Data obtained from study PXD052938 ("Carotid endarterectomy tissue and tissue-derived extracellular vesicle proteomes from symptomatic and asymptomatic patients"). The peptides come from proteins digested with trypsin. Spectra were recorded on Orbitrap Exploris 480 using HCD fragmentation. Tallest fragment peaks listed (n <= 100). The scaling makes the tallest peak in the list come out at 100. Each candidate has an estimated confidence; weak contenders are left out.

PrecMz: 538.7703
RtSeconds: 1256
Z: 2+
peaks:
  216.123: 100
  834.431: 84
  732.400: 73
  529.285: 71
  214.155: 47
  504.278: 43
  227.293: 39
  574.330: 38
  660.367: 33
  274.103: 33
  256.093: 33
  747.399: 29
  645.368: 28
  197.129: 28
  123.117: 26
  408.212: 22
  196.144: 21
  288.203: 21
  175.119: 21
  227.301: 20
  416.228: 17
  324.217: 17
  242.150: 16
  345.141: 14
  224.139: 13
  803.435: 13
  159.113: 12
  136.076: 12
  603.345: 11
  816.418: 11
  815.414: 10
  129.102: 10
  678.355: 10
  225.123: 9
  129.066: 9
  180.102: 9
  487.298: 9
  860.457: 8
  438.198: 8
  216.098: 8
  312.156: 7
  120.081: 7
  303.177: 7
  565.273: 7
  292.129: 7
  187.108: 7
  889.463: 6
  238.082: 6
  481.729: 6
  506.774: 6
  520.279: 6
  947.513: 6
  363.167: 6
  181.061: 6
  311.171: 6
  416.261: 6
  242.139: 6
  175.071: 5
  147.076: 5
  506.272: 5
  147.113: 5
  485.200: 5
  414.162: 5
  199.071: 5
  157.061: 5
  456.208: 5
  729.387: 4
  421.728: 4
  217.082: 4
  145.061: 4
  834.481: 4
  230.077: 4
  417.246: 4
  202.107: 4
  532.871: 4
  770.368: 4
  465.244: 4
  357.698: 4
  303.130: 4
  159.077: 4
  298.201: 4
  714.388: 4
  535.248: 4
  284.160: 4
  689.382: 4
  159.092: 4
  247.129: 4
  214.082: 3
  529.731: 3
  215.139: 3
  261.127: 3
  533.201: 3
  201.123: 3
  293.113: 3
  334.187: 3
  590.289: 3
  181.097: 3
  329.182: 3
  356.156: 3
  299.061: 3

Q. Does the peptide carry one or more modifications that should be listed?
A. Yes, the peptide has acetylation on the N-terminus.

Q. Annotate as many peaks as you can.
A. 175.119 -> y1 | 303.177 -> y2 | 416.261 -> y3 | 487.298 -> y4 | 574.330 -> y5 | 645.368 -> y6 | 732.400 -> y7 | 803.435 -> y8 | 860.457 -> y9 | 217.082 -> b2 | 274.103 -> b3 | 345.141 -> b4 | 714.388 -> y7-H2O | 357.698 -> y7-H2O++ | 421.728 -> y9-H2O++ | 465.244 -> y10-H2O++ | 199.071 -> b2-H2O | 256.093 -> b3-H2O | 414.162 -> b5-H2O | 485.200 -> b6-H2O | 216.098 -> int SGA | 303.130 -> int SGAS

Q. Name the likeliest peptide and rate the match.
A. [Acetyl]-SSGASASALQR
Match confidence: 99%
Could also be: n/a
Probable co-eluting peptide: QLSSGVSEIR [z=2] - 242.150 -> b2 | 288.203 -> y2 | 329.182 -> b3 | 417.246 -> y3 | 504.278 -> y4 | 603.345 -> y5 | 660.367 -> y6 | 747.399 -> y7 | 834.431 -> y8 | 947.513 -> y9